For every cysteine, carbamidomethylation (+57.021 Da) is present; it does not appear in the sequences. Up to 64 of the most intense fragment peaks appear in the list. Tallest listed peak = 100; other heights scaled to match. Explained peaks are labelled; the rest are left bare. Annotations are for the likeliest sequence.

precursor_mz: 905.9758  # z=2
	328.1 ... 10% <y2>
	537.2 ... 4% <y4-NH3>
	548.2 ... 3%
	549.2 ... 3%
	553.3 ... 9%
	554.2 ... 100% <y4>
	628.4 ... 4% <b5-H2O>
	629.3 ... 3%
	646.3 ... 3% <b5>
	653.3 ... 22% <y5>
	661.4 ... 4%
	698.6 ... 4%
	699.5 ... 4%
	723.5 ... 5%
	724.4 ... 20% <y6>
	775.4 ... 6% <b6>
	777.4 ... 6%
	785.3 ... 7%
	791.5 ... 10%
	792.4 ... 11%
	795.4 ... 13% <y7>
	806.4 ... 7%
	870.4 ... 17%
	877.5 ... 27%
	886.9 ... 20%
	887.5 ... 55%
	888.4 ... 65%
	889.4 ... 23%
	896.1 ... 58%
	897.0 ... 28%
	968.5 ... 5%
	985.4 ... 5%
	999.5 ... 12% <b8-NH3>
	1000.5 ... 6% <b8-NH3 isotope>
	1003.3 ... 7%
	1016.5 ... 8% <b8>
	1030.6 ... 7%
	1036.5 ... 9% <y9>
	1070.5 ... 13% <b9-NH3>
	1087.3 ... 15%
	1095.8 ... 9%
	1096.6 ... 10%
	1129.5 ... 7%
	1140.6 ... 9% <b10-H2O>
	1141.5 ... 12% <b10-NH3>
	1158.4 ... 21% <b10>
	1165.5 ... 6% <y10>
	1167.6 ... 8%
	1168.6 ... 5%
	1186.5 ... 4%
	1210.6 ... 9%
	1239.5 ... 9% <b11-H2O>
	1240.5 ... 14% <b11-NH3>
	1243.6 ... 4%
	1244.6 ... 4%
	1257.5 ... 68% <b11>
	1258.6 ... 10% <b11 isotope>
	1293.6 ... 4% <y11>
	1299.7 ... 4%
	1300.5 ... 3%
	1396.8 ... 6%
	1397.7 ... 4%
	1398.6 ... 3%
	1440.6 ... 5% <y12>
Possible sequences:
#1 QEIFQEQLAAVPEFR[Label:13C(6)] 0.99
PTMs: a heavy SILAC label on R15
Molecular formula: C76[13C]6H125N21O25
Explained intensity: 45%
Protein match: Coatomer subunit gamma-1 (COPG1, Q9Y678)
Residues whose order the peaks leave open: Q1-I3, Q7-L8, P12-E13, F14-R15

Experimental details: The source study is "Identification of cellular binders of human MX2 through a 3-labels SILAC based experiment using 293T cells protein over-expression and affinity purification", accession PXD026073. Organism(s): Homo sapiens. The study searches for cellular proteins that bind the interferon-induced antiviral protein MX2 in human 293T cells. Tagged MX2, MX1, the MX2 R11-13A mutant, GFP or GFP fused to the MX2 amino-terminal domain, or empty vector were over-expressed in cells labelled by 3-plex SILAC, affinity purified, pooled and compared by binding protein ratios. Experimental condition: strain: 293T; material: cell lysate; extract: streptavidin affinity purification. For digestion, trypsin was used. Acquisition instrument: LTQ Orbitrap Velos. Fragment tolerance: 0.5 m/z.